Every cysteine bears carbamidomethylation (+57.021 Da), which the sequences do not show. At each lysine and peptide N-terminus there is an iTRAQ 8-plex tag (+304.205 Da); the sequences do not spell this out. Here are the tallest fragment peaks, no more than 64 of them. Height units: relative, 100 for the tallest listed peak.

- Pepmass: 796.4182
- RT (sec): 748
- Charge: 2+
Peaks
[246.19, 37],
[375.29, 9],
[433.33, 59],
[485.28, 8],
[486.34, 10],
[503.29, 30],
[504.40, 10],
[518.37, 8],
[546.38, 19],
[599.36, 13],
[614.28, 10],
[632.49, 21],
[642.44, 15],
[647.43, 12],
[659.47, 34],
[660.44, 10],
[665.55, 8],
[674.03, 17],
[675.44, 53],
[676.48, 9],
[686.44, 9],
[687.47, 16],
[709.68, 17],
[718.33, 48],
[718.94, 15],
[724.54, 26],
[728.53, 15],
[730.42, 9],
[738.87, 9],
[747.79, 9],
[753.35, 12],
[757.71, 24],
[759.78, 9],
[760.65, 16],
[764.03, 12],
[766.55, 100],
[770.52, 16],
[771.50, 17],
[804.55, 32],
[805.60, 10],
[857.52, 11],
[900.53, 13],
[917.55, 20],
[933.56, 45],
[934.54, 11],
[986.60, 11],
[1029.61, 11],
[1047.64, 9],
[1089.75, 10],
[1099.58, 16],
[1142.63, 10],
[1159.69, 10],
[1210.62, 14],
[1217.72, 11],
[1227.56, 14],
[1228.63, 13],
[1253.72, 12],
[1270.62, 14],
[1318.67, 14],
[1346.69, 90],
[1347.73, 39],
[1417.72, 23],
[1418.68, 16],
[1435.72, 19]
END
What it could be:
1. QLEEERQEAR 99%
Chemical formula: C58[13C]7H110N21[15N]O24 | Calculated mass: 1590.8269 Da | Precursor error: -3.1 ppm | Share of listed intensity explained: 50% | Bond coverage: 9 of 9 | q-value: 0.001 | Measured neutral mass: 1590.822 Da
Ions assigned: {"y_2": 246.19, "y_3": 375.29, "b_1": 433.33, "y_4-H2O": 485.28, "y_4": 503.29, "y_4 13C": 504.40, "a_2": 518.37, "b_2": 546.38, "a_3": 647.43, "y_5": 659.47, "y_5 13C": 660.44, "b_8^2": 674.03, "b_3": 675.44, "b_3 13C": 676.48, "b_4": 804.55, "b_4 13C": 805.60, "y_7": 917.55, "b_5": 933.56, "b_5 13C": 934.54, "b_6": 1089.75, "y_9": 1159.69, "b_7": 1217.72, "b_8": 1346.69, "b_8 13C": 1347.73, "b_9": 1417.72, "b_9 13C": 1418.68}

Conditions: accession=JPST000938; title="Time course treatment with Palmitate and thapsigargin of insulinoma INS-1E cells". The sample derives from Rattus rattus. Digestion protease: trypsin. Tandem mass spectra were obtained on LTQ Orbitrap Velos by means of CID fragmentation. MS2 resolution: low (0.5 m/z tolerance).